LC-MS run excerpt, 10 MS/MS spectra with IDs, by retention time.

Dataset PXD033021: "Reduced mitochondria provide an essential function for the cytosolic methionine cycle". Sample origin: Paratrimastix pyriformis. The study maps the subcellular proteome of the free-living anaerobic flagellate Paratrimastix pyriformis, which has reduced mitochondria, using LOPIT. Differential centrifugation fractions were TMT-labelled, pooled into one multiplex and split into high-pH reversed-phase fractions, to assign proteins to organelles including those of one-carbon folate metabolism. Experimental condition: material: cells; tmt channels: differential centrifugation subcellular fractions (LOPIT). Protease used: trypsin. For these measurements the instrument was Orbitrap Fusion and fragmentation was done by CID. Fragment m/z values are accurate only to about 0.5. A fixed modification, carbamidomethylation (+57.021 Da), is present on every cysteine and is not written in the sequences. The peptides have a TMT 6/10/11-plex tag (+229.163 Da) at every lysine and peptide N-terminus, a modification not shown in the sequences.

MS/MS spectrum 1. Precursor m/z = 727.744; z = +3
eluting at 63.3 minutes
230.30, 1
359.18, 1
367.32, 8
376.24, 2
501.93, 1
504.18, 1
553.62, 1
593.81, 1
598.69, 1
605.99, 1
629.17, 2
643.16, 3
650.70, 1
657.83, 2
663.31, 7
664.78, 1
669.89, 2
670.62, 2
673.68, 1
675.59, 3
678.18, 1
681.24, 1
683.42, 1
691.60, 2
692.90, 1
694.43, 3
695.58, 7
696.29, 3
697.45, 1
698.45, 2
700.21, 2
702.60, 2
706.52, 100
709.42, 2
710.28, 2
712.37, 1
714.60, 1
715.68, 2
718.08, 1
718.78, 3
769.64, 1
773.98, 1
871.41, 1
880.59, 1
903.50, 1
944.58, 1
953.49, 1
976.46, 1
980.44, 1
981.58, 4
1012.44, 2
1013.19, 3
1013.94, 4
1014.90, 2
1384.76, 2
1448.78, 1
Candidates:
* EAAAAAASVSQM[Oxidation]DKK, 0.90
Mods: oxidation on M12
Bonds covered: 2 of 14
Source protein: Single-stranded TG1-3 DNA-binding protein (PAPYR_3937, A0ABQ8UKZ5)
Precursor neutral mass: 2180.210 Da
Labelled peaks:
- 367.32: y2++
- 643.16: b5+
- 696.29: b6-H2O+
- 697.45: b6-H2O+ isotope

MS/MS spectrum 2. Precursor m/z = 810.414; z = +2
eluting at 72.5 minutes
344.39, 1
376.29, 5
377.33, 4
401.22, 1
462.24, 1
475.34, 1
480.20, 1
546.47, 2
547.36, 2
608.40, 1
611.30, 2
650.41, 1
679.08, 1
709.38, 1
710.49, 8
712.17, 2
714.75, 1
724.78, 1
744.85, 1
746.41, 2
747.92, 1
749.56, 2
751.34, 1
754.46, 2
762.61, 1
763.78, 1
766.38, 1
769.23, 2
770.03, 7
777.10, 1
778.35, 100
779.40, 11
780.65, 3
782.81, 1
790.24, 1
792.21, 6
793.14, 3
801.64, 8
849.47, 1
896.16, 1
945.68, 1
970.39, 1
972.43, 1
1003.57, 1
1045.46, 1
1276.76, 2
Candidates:
* NGPILM[Oxidation]VGCGNSR, 0.90
Mods: oxidation on M6
Bonds covered: 1 of 12
Source protein: Methyltransferase type 11 domain-containing protein (PAPYR_6439, A0ABQ8UF84)
Precursor neutral mass: 1618.813 Da
Labelled peaks:
- 376.29: y3+
- 801.64: p-H2O++

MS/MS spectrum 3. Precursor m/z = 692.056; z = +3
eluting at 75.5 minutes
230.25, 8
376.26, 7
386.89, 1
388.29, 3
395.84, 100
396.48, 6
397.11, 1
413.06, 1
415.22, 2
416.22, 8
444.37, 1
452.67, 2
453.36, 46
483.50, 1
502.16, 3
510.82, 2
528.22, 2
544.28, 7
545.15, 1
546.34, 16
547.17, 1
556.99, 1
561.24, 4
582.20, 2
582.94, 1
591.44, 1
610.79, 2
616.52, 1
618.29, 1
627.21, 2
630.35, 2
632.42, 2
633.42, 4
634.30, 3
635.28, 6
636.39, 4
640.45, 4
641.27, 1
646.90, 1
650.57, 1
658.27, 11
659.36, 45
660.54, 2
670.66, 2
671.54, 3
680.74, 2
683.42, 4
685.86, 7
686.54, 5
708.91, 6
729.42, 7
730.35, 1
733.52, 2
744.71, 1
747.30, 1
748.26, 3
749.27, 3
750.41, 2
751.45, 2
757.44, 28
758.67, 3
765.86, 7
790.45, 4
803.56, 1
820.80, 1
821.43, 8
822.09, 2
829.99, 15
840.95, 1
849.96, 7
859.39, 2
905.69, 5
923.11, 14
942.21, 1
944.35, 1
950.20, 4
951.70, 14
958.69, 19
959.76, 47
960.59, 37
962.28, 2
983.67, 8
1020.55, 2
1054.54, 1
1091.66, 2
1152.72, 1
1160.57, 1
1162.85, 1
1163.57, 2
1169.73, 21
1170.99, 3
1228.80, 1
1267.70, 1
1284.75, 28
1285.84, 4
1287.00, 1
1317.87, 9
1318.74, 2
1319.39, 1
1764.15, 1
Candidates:
* WQNVPEADDGKK, 0.99
Mods: only the fixed ones
Bonds covered: 9 of 11
Precursor neutral mass: 2073.146 Da
Labelled peaks:
- 376.26: y1+
- 388.29: a1+
- 395.84: y3++
- 416.22: b1+
- 453.36: y4++
- 544.28: b2+
- 545.15: b2+ isotope
- 546.34: y6++
- 640.45: b3-H2O+
- 641.27: b3-H2O+ isotope
- 658.27: b3+
- 659.36: y8++
- 671.54: b10++
- 708.91: y9++
- 729.42: a4+
- 757.44: b4+
- 765.86: y10++
- 790.45: y3+
- 829.99: y11++
- 849.96: b11++
- 905.69: y4+
- 983.67: b6+
- 1169.73: b8+
- 1284.75: b9+
- 1285.84: b9+ isotope
- 1317.87: y8+
- 1318.74: y8+ isotope

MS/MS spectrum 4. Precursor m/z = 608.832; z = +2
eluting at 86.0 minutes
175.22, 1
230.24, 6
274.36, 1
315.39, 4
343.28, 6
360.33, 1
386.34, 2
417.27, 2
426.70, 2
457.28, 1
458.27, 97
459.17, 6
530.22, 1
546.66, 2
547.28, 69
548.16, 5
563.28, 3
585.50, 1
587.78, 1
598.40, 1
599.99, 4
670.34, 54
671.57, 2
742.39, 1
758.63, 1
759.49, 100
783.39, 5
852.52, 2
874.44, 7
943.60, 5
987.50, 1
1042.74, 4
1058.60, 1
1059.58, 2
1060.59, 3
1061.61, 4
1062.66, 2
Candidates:
* IDPDLCVR, 0.99
Mods: only the fixed ones
Bonds covered: 6 of 7
Precursor neutral mass: 1215.649 Da
Labelled peaks:
- 315.39: a1+
- 343.28: b1+
- 458.27: b2+
- 459.17: b2+ isotope
- 547.28: y4+
- 548.16: y4+ isotope
- 599.99: p-H2O++
- 670.34: b4+
- 759.49: y6+
- 783.39: b5+
- 874.44: y7+
- 943.60: b6+
- 1042.74: b7+

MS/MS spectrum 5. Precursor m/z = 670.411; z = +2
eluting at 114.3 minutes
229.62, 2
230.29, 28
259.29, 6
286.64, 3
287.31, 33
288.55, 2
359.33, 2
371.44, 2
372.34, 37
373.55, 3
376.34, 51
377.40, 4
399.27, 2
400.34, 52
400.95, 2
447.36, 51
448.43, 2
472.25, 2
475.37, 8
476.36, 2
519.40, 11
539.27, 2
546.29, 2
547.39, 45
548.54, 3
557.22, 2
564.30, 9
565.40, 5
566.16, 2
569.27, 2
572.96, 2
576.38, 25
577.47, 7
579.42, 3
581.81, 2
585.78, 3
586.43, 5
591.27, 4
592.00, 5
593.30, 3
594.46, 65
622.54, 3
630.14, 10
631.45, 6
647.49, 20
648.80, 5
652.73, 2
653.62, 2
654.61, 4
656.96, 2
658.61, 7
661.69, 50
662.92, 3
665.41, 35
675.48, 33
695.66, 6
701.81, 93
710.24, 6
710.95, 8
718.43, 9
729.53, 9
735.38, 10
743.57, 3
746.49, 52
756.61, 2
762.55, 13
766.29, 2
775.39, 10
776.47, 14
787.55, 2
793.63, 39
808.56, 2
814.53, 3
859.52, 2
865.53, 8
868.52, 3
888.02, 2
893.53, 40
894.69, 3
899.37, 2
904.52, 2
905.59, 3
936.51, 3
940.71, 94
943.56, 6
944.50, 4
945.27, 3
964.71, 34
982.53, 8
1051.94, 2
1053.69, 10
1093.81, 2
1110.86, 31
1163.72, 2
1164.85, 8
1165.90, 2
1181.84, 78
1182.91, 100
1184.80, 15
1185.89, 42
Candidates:
* GIFQAFAK, 0.99
Mods: only the fixed ones
Bonds covered: 7 of 7
Source protein: Flavodoxin-like domain-containing protein (PAPYR_5731, A0ABQ8UH26)
Precursor neutral mass: 1338.807 Da
Labelled peaks:
- 259.29: a1+
- 287.31: b1+
- 372.34: a2+
- 376.34: y1+
- 377.40: y1+ isotope
- 400.34: b2+
- 447.36: y2+
- 448.43: y2+ isotope
- 519.40: a3+
- 547.39: b3+
- 548.54: b3+ isotope
- 576.38: y3-H2O+
- 594.46: y3+
- 647.49: a4+ or y4-H2O+
- 661.69: p-H2O++
- 665.41: y4+
- 675.48: b4+
- 729.53: b5-NH3+
- 746.49: b5+
- 776.47: y5-NH3+
- 793.63: y5+
- 865.53: a6+
- 893.53: b6+
- 894.69: b6+ isotope
- 940.71: y6+
- 964.71: b7+
- 1053.69: y7+

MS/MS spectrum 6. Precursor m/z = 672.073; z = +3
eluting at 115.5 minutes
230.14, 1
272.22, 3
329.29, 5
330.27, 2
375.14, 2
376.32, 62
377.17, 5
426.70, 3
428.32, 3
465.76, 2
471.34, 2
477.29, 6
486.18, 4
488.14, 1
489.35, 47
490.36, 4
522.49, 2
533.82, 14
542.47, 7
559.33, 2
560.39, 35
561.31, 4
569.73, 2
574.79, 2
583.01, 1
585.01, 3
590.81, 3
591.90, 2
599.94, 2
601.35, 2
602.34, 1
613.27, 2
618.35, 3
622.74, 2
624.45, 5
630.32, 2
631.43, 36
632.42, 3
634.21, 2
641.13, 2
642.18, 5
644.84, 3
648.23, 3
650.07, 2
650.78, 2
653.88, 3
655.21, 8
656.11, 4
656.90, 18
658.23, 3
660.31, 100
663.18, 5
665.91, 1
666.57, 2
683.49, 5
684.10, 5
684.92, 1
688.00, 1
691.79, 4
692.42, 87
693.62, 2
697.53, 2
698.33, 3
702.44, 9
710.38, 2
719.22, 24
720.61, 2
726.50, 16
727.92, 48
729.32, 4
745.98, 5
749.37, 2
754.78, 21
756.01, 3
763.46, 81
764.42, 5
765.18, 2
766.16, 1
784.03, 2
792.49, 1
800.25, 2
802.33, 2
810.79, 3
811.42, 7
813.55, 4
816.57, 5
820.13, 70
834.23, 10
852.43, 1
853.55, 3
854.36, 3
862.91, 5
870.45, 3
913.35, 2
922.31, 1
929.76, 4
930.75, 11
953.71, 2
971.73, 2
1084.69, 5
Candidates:
* VVNIASGTLNNAAALK, 0.99
Mods: only the fixed ones
Bonds covered: 13 of 15
Source protein: serine--tRNA ligase (PAPYR_8621, A0ABQ8UAB9)
Precursor neutral mass: 2013.197 Da
Labelled peaks:
- 329.29: b1+
- 376.32: y1+
- 377.17: y1+ isotope
- 428.32: b2+
- 489.35: y2+
- 490.36: y2+ isotope
- 522.49: y8++
- 533.82: b9-H2O++
- 560.39: y3+
- 561.31: y3+ isotope
- 599.94: b10++
- 601.35: y10++
- 631.43: y4+
- 632.42: y4+ isotope
- 644.84: y11++
- 656.90: b11++
- 692.42: b12++
- 702.44: y5+
- 719.22: b13-H2O++
- 726.50: b5+
- 727.92: b13++
- 754.78: b14-H2O++ or b14-NH3++
- 763.46: b14++
- 813.55: b6+
- 816.57: y6+
- 820.13: b15++
- 870.45: b7+
- 930.75: y7+
- 1084.69: b9+

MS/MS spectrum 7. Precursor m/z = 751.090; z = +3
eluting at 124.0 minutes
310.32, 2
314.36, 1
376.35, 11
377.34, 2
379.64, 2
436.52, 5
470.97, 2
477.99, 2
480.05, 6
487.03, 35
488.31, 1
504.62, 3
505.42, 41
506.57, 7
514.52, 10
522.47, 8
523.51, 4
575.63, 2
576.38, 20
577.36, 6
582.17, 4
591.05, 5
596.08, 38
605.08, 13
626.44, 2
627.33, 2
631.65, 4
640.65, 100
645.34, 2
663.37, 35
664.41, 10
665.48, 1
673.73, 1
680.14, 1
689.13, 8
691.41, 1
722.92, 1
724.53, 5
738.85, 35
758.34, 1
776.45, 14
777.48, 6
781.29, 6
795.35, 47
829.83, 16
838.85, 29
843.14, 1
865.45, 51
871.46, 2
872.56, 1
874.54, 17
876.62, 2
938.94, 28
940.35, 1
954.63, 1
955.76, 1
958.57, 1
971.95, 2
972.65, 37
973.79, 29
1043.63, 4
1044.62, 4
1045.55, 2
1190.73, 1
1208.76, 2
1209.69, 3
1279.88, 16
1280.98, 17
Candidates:
* IHFMLSSYAPVISAEK, 0.99
Mods: only the fixed ones
Bonds covered: 10 of 15
Source protein: Tubulin alpha chain (PAPYR_3322, A0ABQ8UMB2)
Precursor neutral mass: 2250.248 Da
Labelled peaks:
- 376.35: y1+
- 377.34: y1+ isotope
- 436.52: b5++
- 480.05: b6++
- 487.03: y7++
- 505.42: y2+
- 506.57: y2+ isotope
- 522.47: y8++
- 576.38: y3+
- 577.36: y3+ isotope
- 596.08: b8-H2O++
- 605.08: b8++
- 640.65: b9++
- 645.34: y4-H2O+
- 663.37: y4+
- 664.41: y4+ isotope
- 689.13: b10++
- 738.85: b11++
- 776.45: y5+
- 777.48: y5+ isotope
- 795.35: b12++
- 829.83: b13-H2O++
- 838.85: b13++
- 871.46: b5+
- 872.56: b5+ isotope
- 938.94: b15++
- 972.65: y7+
- 973.79: y7+ isotope
- 1043.63: y8+
- 1208.76: b8+
- 1279.88: b9+

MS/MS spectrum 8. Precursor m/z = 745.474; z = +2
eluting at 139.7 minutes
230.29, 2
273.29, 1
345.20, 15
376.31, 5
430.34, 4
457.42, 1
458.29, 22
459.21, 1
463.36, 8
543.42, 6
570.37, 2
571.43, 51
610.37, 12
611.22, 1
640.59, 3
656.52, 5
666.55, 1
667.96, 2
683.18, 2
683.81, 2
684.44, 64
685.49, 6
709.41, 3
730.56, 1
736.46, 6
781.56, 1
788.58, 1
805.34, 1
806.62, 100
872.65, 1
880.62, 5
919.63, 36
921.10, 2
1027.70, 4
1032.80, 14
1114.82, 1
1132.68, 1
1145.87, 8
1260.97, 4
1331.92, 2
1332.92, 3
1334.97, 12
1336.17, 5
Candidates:
* DLILPVFSK, 0.99
Mods: only the fixed ones
Bonds covered: 8 of 8
Source protein: HECT E3 ubiquitin ligase (PAPYR_11101, A0ABQ8U8Q8)
Precursor neutral mass: 1488.933 Da
Labelled peaks:
- 345.20: b1+
- 376.31: y1+
- 430.34: a2+
- 458.29: b2+
- 459.21: b2+ isotope
- 463.36: y2+
- 543.42: a3+
- 571.43: b3+
- 610.37: y3+
- 611.22: y3+ isotope
- 656.52: a4+
- 684.44: b4+
- 685.49: b4+ isotope
- 709.41: y4+
- 736.46: p-H2O++
- 781.56: b5+
- 806.62: y5+
- 880.62: b6+
- 919.63: y6+
- 1027.70: b7+
- 1032.80: y7+
- 1145.87: y8+

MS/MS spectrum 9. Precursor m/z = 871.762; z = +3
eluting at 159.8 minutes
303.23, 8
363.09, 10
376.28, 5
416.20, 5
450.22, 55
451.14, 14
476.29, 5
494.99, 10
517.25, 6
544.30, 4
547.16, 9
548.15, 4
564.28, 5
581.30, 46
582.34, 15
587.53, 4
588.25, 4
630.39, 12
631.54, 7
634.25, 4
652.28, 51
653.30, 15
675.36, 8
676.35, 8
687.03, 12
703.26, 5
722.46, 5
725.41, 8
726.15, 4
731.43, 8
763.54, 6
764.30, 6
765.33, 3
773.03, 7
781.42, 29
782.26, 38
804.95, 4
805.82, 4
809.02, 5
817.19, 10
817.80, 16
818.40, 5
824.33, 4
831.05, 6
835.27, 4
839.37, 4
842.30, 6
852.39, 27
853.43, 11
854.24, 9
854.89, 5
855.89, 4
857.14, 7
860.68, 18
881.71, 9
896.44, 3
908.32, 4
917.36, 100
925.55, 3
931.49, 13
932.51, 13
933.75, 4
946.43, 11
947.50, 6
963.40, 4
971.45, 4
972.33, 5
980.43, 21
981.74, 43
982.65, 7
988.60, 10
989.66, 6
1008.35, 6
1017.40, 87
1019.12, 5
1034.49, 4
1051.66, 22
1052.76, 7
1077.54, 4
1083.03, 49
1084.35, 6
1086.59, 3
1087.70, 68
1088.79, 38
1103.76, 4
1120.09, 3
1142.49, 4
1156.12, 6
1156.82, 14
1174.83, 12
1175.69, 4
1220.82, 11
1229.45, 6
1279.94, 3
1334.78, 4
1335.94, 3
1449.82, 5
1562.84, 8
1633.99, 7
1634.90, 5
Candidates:
* WTITEAGVSCDLAQAEAMFQR, 0.99
Mods: only the fixed ones
Bonds covered: 17 of 20
Source protein: Narbonolide/10-deoxymethynolide synthase PikA1 (PAPYR_8948, A0ABQ8U9J5)
Precursor neutral mass: 2612.264 Da
Labelled peaks:
- 303.23: y2+
- 416.20: b1+
- 450.22: y3+
- 451.14: y3+ isotope
- 494.99: b7++
- 517.25: b2+
- 564.28: y4-NH3+
- 581.30: y4+
- 582.34: y4+ isotope
- 630.39: b3+
- 652.28: y5+
- 653.30: y5+ isotope
- 725.41: b11++
- 731.43: b4+
- 781.42: y6+
- 782.26: b12++
- 817.80: b13++
- 852.39: y7+
- 853.43: y7+ isotope
- 881.71: b14++
- 917.36: b15++
- 931.49: b6+
- 963.40: y8-NH3+
- 980.43: y8+
- 981.74: b16++
- 988.60: b7+
- 989.66: b7+ isotope
- 1017.40: b17++
- 1034.49: y9-NH3+
- 1051.66: y9+
- 1052.76: y9+ isotope
- 1087.70: b8+
- 1088.79: b8+ isotope
- 1156.12: b19++
- 1334.78: b10+
- 1335.94: b10+ isotope
- 1449.82: b11+
- 1562.84: b12+

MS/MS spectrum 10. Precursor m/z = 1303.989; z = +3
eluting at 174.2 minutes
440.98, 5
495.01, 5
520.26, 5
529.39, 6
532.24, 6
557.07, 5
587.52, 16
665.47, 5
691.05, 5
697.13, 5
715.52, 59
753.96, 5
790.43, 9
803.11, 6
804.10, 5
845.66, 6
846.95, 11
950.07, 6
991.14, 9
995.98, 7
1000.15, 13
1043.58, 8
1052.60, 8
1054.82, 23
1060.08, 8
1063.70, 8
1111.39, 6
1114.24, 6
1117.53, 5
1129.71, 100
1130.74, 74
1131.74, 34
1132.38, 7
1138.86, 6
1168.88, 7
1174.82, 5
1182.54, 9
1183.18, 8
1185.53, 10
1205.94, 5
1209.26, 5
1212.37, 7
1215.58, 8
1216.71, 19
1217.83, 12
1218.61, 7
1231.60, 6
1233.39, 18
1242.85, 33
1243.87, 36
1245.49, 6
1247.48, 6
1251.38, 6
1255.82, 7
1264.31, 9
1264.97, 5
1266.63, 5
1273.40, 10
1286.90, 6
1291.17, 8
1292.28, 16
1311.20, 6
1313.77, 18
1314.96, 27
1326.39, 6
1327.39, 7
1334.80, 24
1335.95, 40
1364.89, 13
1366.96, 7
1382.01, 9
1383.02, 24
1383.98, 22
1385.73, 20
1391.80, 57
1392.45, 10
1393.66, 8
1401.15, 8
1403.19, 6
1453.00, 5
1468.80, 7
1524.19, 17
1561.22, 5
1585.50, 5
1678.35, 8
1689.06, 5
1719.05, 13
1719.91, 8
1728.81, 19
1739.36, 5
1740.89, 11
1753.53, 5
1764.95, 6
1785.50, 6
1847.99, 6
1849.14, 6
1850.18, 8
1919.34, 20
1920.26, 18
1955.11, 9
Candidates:
* GTAQQPEIYFQLLEASNNEYAALPEIVQEQMR, 0.90
Mods: only the fixed ones
Bonds covered: 11 of 31
Precursor neutral mass: 3908.945 Da
Labelled peaks:
- 587.52: b4+
- 715.52: b5+
- 790.43: y6+
- 1054.82: b8+
- 1129.71: y9+
- 1130.74: y9+ isotope
- 1182.54: b19++
- 1242.85: y10+
- 1313.77: y11+
- 1334.80: b22++
- 1364.89: b10+
- 1719.05: b13+
- 1719.91: b13+ isotope
- 1847.99: b14+
- 1849.14: b14+ isotope